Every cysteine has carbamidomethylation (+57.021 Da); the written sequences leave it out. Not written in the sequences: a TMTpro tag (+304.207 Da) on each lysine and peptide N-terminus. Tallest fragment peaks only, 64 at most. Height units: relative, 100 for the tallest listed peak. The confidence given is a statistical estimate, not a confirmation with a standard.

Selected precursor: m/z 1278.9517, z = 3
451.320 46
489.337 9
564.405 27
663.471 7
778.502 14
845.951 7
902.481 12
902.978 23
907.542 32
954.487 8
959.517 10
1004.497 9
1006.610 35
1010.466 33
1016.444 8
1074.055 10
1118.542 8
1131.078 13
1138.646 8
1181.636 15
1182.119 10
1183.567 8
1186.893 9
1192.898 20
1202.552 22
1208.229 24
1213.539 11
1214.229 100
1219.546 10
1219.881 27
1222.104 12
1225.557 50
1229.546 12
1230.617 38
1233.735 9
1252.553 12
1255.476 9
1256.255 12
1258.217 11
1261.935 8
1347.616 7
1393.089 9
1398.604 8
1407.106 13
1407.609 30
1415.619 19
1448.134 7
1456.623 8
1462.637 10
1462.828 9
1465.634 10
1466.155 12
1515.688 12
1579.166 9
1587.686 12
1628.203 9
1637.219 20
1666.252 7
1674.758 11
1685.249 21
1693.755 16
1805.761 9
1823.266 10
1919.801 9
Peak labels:
451.320	y1
564.405	y2
663.471	y3
778.502	y4
907.542	y5
1006.610	y6
1233.735	y8
902.481	y13^2
489.337	b2
1004.497	b7
1118.542	b8
1347.616	b10
1462.637	b11
902.978	y13^2+i
Rank 1: AINDGNDNDNN(deam)NNNNINNNNNNIVEDVLK, probability 45%; or AINDGNDNDNNNNNNINNNNN(deam)NIVEDVLK, probability 10%; or AINDGNDNDNNNNNNINNNN(deam)NNIVEDVLK, probability 5%
Same sequence; the site is what is uncertain.

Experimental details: The analysed material came from Plasmodium falciparum 3D7. The enzyme used for digestion was trypsin. Instrument used: Orbitrap Eclipse. Fragmentation used: CID.